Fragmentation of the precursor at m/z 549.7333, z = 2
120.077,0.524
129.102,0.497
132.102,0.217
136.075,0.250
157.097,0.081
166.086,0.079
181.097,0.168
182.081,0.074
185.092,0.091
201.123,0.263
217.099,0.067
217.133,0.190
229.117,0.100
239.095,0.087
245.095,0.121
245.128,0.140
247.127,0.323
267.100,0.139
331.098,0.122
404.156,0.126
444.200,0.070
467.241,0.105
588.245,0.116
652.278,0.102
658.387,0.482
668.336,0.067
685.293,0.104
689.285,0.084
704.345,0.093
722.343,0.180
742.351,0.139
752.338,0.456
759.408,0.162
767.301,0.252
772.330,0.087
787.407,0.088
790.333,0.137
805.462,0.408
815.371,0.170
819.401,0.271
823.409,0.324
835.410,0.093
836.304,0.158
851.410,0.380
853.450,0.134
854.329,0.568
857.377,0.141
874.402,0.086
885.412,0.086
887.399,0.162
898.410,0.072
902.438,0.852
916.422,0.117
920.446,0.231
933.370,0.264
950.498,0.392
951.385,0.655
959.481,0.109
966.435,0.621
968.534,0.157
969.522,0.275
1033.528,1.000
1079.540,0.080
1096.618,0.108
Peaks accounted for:
ion	m/z
y2	267.100
y3	404.156
y5	652.278
y6	767.301
y7	854.329
y8	951.385
b2	245.128
y7-CH4SO	790.333
y8-H2O	933.370
a2	217.133
Assignment: FPSDTFHTM(+15.99) (firm, 99%)
Elemental formula: C49H67N11O16S; Calculated monoisotopic mass: 1097.4488 Da; Precursor error: +3.0 ppm; Matched intensity: 18%; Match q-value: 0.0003; From protein: Zinc finger protein 280B (ZNF280B, Q86YH2); Protein positions: 203-211; Organism: Homo sapiens; Order taken from the database: T5-F6, T8-M9

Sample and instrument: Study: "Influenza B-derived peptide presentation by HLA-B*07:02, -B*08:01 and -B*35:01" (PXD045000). Taxonomy: Homo sapiens. Conditions of this sample: strain: C1R.B*35:01; material: B-lymphoblastoid cells; genotype: transfected with HLA-B*35:01; treatment: uninfected; extract: HLA class I peptides immunopurified with W6/32 antibody; fraction: pool 8. Digestion enzyme: none used. Tandem mass spectra were obtained on Q Exactive.